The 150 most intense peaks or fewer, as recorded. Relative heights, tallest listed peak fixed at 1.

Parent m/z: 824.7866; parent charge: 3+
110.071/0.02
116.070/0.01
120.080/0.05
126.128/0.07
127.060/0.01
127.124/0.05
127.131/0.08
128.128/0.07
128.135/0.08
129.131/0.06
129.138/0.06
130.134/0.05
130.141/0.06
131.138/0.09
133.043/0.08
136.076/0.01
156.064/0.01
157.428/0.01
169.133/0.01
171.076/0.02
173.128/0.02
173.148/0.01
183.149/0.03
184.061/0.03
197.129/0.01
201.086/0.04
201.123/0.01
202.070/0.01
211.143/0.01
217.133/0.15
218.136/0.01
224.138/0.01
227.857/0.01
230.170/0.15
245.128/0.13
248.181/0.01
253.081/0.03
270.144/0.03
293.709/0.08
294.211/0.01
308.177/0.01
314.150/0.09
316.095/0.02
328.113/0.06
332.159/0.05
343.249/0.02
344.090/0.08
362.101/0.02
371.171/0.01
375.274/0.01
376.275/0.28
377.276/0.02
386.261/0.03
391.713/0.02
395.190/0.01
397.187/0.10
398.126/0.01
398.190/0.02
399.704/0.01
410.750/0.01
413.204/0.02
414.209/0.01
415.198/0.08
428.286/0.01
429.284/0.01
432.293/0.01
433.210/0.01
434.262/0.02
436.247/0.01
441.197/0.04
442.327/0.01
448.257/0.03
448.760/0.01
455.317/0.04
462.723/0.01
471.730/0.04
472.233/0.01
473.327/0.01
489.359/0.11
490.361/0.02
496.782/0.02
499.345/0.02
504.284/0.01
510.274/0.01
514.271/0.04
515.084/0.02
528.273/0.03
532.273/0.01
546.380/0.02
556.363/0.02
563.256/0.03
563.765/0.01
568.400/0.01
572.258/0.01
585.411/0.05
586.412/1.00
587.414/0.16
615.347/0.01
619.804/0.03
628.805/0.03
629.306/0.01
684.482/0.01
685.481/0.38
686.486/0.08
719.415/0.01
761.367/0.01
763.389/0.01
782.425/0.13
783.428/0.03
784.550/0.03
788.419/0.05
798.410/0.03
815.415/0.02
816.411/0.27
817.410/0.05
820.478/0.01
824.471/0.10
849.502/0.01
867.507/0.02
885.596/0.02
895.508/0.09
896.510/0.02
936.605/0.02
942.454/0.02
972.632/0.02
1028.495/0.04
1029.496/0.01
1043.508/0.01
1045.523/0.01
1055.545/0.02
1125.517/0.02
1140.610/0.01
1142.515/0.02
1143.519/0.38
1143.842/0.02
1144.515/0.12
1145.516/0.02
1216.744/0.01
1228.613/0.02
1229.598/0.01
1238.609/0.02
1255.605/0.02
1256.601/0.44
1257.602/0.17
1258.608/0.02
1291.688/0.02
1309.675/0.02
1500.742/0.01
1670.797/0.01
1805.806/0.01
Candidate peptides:
* (tmt)-TC(cam)PK(succ)PDDLPFSTVVPLK(tmt)	90%
Mods: a TMT 6/10/11-plex tag on the N-terminus, carbamidomethylation on C2, succinylation on K4 and a TMT 6/10/11-plex tag on K17 | Error: -0.3 ppm | Bonds covered: 11 of 16 | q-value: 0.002 | Protein match: Beta-2-glycoprotein 1 (APOH, P02749) | Observed mass: 2471.338 Da | Residues the ladder does not order: T1-K4, P5-D6, P9-F10
What each peak is: 120.080 imm. F; 126.128 tag reporter; 127.124 tag reporter; 127.131 tag reporter; 128.128 tag reporter; 128.135 tag reporter; 129.131 tag reporter; 129.138 tag reporter; 130.134 tag reporter; 130.141 tag reporter; 131.138 tag reporter; 133.043 imm. C(cam); 169.133 internal-VP-CO; 173.128 internal-TV-CO; 183.149 internal-LP-CO; 197.129 internal-VP; 201.123 internal-TV; 211.143 internal-LP; 217.133 internal-PF-CO; 218.136 internal-PF-CO M+1; 230.170 whole tag; 245.128 internal-PF; 293.709 y3^2; 294.211 y3^2 M+1; 314.150 internal-PFS-H2O; 328.113 internal-PDD; 332.159 internal-PFS; 376.275 y1; 377.276 y1 M+1; 399.704 b4-H2O^2; 433.210 internal-PFST; 441.197 internal-K(succ)PD; 489.359 y2; 490.361 y2 M+1; 532.273 internal-PFSTV; 563.256 b7-H2O^2; 568.400 y3-H2O; 572.258 b7^2; 586.412 y3; 587.414 y3 M+1; 619.804 b8-H2O^2; 628.805 b8^2; 629.306 b8^2 M+1; 685.481 y4; 686.486 y4 M+1; 784.550 y5; 788.419 a4; 816.411 b4; 817.410 b4 M+1; 885.596 y6; 972.632 y7; 1028.495 b6; 1029.496 b6 M+1; 1125.517 b7-H2O; 1143.519 b7; 1144.515 b7 M+1; 1145.516 b7 M+2; 1216.744 y9; 1228.613 a8; 1256.601 b8; 1257.602 b8 M+1; 1258.608 b8 M+2; 1670.797 b12-H2O

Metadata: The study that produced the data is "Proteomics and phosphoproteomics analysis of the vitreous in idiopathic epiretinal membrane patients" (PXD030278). The analysed material came from Homo sapiens. Recorded for this sample: material: vitreous humor. The protease used was trypsin. Tandem mass spectra were obtained on Orbitrap Exploris 480 by means of HCD fragmentation.